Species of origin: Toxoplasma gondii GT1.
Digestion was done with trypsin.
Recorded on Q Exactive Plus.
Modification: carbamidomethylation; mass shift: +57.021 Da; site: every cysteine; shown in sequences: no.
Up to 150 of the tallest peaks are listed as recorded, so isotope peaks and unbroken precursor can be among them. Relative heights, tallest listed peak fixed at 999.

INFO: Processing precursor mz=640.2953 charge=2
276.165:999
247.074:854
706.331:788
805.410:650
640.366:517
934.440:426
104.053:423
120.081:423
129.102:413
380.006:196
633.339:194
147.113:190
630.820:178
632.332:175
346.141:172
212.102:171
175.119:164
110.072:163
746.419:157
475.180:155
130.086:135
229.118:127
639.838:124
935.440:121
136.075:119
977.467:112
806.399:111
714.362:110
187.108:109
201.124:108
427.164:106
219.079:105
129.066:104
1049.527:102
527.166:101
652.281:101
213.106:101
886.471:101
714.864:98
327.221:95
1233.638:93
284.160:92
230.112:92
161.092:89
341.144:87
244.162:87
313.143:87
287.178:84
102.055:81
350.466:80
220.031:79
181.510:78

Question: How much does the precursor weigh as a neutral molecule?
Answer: In daltons, 1278.576, from (m/z − 1.00728) × 2.

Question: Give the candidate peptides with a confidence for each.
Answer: MDVEVSDIDTR (firm, 99%)

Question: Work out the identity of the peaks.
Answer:
  276.17 y2
  247.07 b2
  706.33 y6
  805.41 y7
  934.44 y8
  104.05 imm. M
  346.14 b3
  175.12 y1
  475.18 b4
  229.12 int(VE)
  935.44 y8 M+1
  187.11 int(VS)
  201.12 int(VE-CO)
  219.08 a2
  102.06 imm. E

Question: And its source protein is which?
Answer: Microtubule-binding protein (TGGT1_249990, S7V0P7), residues 285 to 295.